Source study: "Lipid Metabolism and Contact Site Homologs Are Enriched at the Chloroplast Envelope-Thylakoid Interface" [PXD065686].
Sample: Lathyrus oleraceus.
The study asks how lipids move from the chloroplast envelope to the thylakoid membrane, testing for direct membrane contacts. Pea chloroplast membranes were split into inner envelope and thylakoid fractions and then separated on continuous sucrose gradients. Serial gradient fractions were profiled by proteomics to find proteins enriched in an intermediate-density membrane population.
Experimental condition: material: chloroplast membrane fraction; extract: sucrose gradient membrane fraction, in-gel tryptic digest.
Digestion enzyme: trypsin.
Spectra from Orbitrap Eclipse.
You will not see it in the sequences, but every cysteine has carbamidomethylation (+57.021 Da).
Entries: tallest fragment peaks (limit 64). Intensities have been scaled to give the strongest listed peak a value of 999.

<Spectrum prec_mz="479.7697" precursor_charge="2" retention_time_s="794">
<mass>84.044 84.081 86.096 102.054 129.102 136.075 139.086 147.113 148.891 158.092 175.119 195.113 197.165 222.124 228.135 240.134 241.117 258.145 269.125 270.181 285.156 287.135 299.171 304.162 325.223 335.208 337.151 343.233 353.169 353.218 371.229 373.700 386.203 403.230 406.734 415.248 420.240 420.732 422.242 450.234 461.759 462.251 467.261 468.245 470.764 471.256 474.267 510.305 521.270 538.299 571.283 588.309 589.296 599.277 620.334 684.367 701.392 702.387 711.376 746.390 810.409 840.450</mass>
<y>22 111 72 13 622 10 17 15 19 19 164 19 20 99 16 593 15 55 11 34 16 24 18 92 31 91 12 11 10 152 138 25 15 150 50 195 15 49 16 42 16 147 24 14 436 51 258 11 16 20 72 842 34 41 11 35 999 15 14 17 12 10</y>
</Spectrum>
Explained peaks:
ion	m/z
y1 +R	175.119
y2 +E	304.162
y3 +V	403.230
y4 +A	474.267
y5 +N	588.309
y6 +I	701.392
y7++ +K	415.248
b2 +EK	258.145
b3 +I	371.229
y1-NH3	158.092
y2-NH3	287.135
y3-NH3	386.203
y5-NH3	571.283
y6-NH3	684.367
y7-NH3++	406.734
b2-H2O	240.134
b2-NH3	241.117
b3-H2O	353.218
b4-H2O	467.261
b4-NH3	468.245
b5-H2O	538.299
a1	102.054
a3	343.233
precursor-H2O++	470.764
precursor-NH3++	471.256
internal IN	228.135
internal NAV	285.156
internal INA	299.171
imm E-H2O	84.044
imm K-NH3	84.081
imm L/I	86.096
Call: EKINAVER (almost certain, 99%)
Chemical formula: C40H71N13O14; Calculated monoisotopic mass: 957.5243 Da; Bonds covered: 7 of 7